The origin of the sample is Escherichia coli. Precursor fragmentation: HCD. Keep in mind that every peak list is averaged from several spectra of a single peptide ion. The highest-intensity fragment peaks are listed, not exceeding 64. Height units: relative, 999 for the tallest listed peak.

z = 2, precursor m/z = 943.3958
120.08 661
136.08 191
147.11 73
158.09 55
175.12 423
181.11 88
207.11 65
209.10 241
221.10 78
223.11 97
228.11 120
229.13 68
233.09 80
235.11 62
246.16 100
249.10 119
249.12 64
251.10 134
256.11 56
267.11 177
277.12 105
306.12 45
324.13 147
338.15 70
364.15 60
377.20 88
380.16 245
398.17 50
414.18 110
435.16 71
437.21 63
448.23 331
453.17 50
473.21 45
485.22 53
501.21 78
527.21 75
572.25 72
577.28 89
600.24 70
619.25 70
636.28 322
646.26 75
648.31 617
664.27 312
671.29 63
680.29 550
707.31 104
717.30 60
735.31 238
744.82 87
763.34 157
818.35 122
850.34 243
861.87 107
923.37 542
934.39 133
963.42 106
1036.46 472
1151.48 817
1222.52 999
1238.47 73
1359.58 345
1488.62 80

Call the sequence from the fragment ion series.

Charge 2+ and m/z 943.3958 put the neutral mass of the precursor at 1884.777 Da.

y ladder from the C-terminus, baseline water + proton = 19.018:
y1 175.12: +156.10 = R
y2 246.16: +71.04 = A
y3 377.20: +131.04 = M
y4 448.23: +71.03 = A
y5 577.28: +129.05 = E
y6 648.31: +71.03 = A
y7 763.34: +115.03 = D
y(n) 923.37: +160.03 = possibly C + G
y(n) 1036.46: +113.09 = L/I
y(n) 1151.48: +115.02 = D
y(n) 1222.52: +71.04 = A
y(n) 1359.58: +137.06 = H
y(n) 1488.62: +129.04 = E
From the final y ion to the whole peptide (MH+): 397.16 = a gap that this step does not resolve

b ions in order from the N-terminus, measured from a proton (1.007):
b2 251.10: +250.09 = possibly C + F, or S + Y
b3 398.17: +147.07 = F
b4 527.21: +129.04 = E
b5 664.27: +137.06 = H
b6 735.31: +71.04 = A
b7 850.34: +115.03 = D
b8 963.42: +113.08 = L/I
b(n) 1238.47: +275.05 = a gap that this step does not resolve

Combined: <gap 250.09>FEHADL<gap 160.03>DAEAMAR. These steps give only the mass of each gap. Mass does not tell L from I, so L stands for either.

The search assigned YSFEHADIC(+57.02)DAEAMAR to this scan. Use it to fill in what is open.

- YS: calculated 250.095, observed 250.09
- C(+57.02): calculated 160.031, observed 160.03
Whole peptide: calculated 1884.777 Da, measured 1884.777.

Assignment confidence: 0.99
Matched peaks: immonium F (120.08), immonium Y (136.08), y1-NH3 (158.09), y1 (175.12), internal HA-CO (181.11), internal SF-CO (207.11), internal HA (209.10), a2 (223.11), y2-NH3 (229.13), b2-H2O (233.09), internal SF (235.11), y2 (246.16), internal EH-H2O (249.10), internal FE-CO (249.12), b2 (251.10), internal EH (267.11), internal FE (277.12), internal HAD (324.13), internal EHA (338.15), internal SFE (364.15), y3 (377.20), b3-H2O (380.16), b3 (398.17), internal FEH (414.18), internal HADI (437.21), y4 (448.23), internal EHAD (453.17), b8-H2O++ (473.21), internal FEHA (485.22), internal SFEH (501.21), b4 (527.21), y5 (577.28), a5 (636.28), b5-H2O (646.26), y6 (648.31), b5 (664.27), y12-H2O++ (671.29), y12++ (680.29), a6 (707.31), b6-H2O (717.30), b6 (735.31), y13++ (744.82), y7 (763.34), y14++ (818.35), b7 (850.34), y15++ (861.87), y8 (923.37), p-H2O++ (934.39), b8 (963.42), y9 (1036.46), y10 (1151.48), y11 (1222.52), b10 (1238.47), y12 (1359.58), y13 (1488.62)